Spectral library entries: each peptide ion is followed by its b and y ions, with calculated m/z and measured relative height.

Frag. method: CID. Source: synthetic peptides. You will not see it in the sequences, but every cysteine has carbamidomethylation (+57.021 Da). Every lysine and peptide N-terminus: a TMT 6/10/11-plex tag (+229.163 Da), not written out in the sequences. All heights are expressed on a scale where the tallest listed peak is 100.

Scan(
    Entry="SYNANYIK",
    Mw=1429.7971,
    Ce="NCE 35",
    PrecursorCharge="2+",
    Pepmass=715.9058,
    mz=np.array([1114.609, 1055.536, 951.546, 942.452, 837.503, 779.389, 766.466, 665.346, 652.423, 594.308, 489.360, 480.266, 376.276, 317.202]),
    abundance=np.array([41, 94, 54, 79, 49, 58, 52, 48, 38, 52, 52, 20, 100, 23]),
    label=["y7+", "b7+", "y6+", "b6+", "y5+", "b5+", "y4+", "b4+", "y3+", "b3+", "y2+", "b2+", "y1+", "b1+"]
)

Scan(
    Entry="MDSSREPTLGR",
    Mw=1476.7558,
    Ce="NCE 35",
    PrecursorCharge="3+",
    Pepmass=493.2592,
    mz=np.array([828.469, 672.367, 652.329, 650.302, 623.819, 567.277, 563.270, 559.283, 543.325, 501.770, 476.238, 468.226, 458.254, 446.272, 414.738, 403.705, 361.211, 345.224, 272.166, 232.140, 175.119]),
    abundance=np.array([2, 10, 26, 4, 13, 8, 4, 4, 41, 100, 67, 21, 2, 5, 3, 18, 3, 3, 5, 3, 4]),
    label=["y7+", "y6+", "b10++", "b4+", "b9++", "b8++", "b3+", "y10++", "y5+", "y9++", "b2+", "b6++", "y8++", "y4+", "y7++", "b5++", "b1+", "y3+", "y5++", "y2+", "y1+"]
)

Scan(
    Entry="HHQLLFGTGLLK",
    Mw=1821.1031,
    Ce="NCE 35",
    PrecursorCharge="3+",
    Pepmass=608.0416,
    mz=np.array([1077.687, 1062.605, 1005.583, 964.603, 858.515, 817.534, 760.513, 745.431, 728.448, 723.925, 667.383, 659.465, 632.347, 610.841, 595.889, 582.330, 539.347, 531.806, 504.288, 503.295, 489.360, 482.805, 429.761, 376.276, 373.219, 367.229, 316.677]),
    abundance=np.array([2, 1, 5, 13, 12, 23, 11, 6, 3, 81, 100, 41, 5, 14, 28, 11, 1, 19, 12, 51, 84, 2, 75, 62, 38, 4, 21]),
    label=["y8+", "b7+", "b6+", "y7+", "b5+", "y6+", "y5+", "b4+", "y11++", "b11++", "b10++", "y4+", "b3+", "b9++", "y9++", "b8++", "y8++", "b7++", "b2+", "b6++", "y2+", "y7++", "b5++", "y1+", "b4++", "b1+", "b3++"]
)

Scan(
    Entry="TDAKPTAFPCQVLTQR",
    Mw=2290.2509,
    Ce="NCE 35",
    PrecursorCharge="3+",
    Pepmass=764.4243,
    mz=np.array([1417.726, 1320.673, 1290.746, 1219.625, 1148.588, 1143.677, 1072.640, 1059.077, 1001.520, 995.048, 981.027, 944.524, 923.514, 904.467, 887.995, 874.540, 838.448, 774.418, 744.436, 709.366, 694.403, 645.877, 616.378, 610.316, 574.798, 572.342, 536.824, 517.309, 501.263, 486.300, 446.245, 437.774, 404.225, 331.218, 303.178]),
    abundance=np.array([28, 1, 8, 4, 16, 5, 3, 23, 77, 6, 11, 27, 100, 6, 15, 7, 17, 4, 12, 2, 3, 89, 6, 2, 3, 37, 22, 12, 16, 2, 55, 41, 7, 6, 1]),
    label=["y12+", "y11+", "b8+", "y10+", "y9+", "b7+", "b6+", "b15++", "y8+", "b14++", "y15++", "b13++", "y14++", "y7+", "y13++", "b4+", "b11++", "b10++", "y6+", "y12++", "b9++", "b8++", "y5+", "y10++", "y9++", "b7++", "b6++", "y4+", "y8++", "b5++", "b2+", "b4++", "y3+", "b1+", "y2+"]
)

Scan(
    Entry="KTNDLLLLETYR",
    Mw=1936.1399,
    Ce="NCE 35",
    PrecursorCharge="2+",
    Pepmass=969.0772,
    mz=np.array([1763.036, 1599.972, 1498.925, 1369.882, 1350.726, 1256.798, 1249.679, 1143.714, 1135.636, 1030.630, 1020.609, 917.546, 907.525, 882.021, 802.519, 800.490, 794.441, 749.966, 688.476, 685.445, 681.357, 628.903, 587.428, 572.361, 568.273, 439.230, 338.182]),
    abundance=np.array([10, 3, 26, 13, 27, 18, 9, 15, 5, 9, 100, 98, 7, 10, 7, 9, 9, 13, 3, 15, 8, 33, 16, 20, 8, 14, 2]),
    label=["b11+", "b10+", "b9+", "b8+", "y11+", "b7+", "y10+", "b6+", "y9+", "b5+", "y8+", "b4+", "y7+", "b11++", "b3+", "b10++", "y6+", "b9++", "b2+", "b8++", "y5+", "b7++", "b1+", "b6++", "y4+", "y3+", "y2+"]
)